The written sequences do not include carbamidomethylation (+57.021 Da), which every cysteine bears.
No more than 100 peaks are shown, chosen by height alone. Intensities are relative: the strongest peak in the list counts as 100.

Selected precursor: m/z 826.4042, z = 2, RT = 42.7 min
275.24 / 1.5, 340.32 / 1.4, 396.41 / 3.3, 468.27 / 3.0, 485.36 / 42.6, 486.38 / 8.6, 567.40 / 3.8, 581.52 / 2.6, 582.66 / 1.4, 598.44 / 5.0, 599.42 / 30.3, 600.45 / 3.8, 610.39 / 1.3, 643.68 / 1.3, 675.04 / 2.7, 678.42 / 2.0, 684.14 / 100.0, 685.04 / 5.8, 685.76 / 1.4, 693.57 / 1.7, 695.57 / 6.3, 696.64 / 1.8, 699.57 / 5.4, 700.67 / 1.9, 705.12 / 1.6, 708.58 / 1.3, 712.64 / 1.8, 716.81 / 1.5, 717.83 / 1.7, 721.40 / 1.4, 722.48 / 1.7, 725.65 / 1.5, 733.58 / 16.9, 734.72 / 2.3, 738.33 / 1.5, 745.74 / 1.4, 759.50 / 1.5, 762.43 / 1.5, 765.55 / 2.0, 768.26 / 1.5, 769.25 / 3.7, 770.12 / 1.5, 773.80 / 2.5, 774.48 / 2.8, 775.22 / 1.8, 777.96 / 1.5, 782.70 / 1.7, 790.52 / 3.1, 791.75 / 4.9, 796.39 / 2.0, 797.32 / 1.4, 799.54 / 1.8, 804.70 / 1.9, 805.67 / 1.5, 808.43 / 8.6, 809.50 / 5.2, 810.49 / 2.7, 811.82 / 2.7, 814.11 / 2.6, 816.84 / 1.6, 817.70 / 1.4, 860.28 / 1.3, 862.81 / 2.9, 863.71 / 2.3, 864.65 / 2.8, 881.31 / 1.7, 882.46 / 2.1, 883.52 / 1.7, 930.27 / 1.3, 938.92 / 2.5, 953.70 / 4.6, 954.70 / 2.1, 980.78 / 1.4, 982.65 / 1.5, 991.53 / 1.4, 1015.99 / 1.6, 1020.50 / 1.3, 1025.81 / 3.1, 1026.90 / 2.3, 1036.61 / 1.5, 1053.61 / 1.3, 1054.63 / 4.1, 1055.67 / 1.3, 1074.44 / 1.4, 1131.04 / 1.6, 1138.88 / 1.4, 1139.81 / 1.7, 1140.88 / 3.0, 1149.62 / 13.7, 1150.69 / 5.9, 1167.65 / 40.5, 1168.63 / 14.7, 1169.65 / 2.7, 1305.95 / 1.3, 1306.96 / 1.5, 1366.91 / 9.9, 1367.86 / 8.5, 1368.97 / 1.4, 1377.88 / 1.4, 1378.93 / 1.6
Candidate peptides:
* GEVPEDYYTIPLGKA: probable, 90%
Formula: C76H114N16O25 | Precursor error: -12.3 ppm | Protein: Acetoin:2,6-dichlorophenolindophenol oxidoreductase subunit beta (acoB, O34591) | Residues: 194-208 | Organism: Bacillus subtilis | Termini: one end was not made by the enzyme
Fragment assignments:
485.36	y5
486.38	y5 M+1
581.52	y6-NH3
598.44	y6
599.42	a6
684.14	y12 2+
699.57	y7
700.67	y7 M+1
733.58	y13 2+
790.52	b7
862.81	y8
953.70	b8
954.70	b8 M+1
1025.81	y9
1026.90	y9 M+1
1054.63	b9
1055.67	b9 M+1
1140.88	y10
1149.62	b10-H2O
1150.69	b10-H2O M+1
1167.65	b10
1168.63	b10 M+1
1366.91	y12
1367.86	y12 M+1

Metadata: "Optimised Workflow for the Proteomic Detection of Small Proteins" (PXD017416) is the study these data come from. Sampled organism(s): Bacillus subtilis subsp. subtilis str. 168. Sample details: strain: 168 trp+; material: cells (intracellular proteins); extract: Arg-C digest; method: LTQ Orbitrap Elite, CID. How were the ions fragmented? By CID. Low-resolution MS/MS; allow 0.5 m/z on fragment masses.